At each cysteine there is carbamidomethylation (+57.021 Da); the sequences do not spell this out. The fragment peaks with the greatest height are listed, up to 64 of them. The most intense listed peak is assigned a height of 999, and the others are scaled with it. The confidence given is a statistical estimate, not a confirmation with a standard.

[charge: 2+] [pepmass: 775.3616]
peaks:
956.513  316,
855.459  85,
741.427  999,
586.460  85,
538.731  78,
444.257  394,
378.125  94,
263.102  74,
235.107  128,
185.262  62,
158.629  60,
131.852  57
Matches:
1. DFDDTTNPSLPTAR (probable)
Molecular formula: C65H100N18O26
Theoretical neutral mass: 1548.7056 Da
Precursor mass error: +2.0 ppm
Share of listed intensity explained: 86%
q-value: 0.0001
Neutral mass: 1548.709 Da
Stretches of unproven order: D1-F2, D4-T5, P8-L10, P11-R14
Annotation: a2 = 235.11; b2 = 263.10; b3 = 378.13; y4 = 444.26; y7 = 741.43; y8 = 855.46; y9 = 956.51

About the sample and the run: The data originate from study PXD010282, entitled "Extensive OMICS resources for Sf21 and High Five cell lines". Organisms in this study: Spodoptera frugiperda and Trichoplusia ni. Recorded for this sample: strain: High Five; material: cells; extract: tryptic peptides, high pH reversed-phase prefractionated; method: MaxQuant Andromeda peak list, HCD FTMS. The proteins underwent trypsin digestion. These are deconvoluted peaks, so an ion of higher charge, the precursor included, can appear at its 1+ m/z.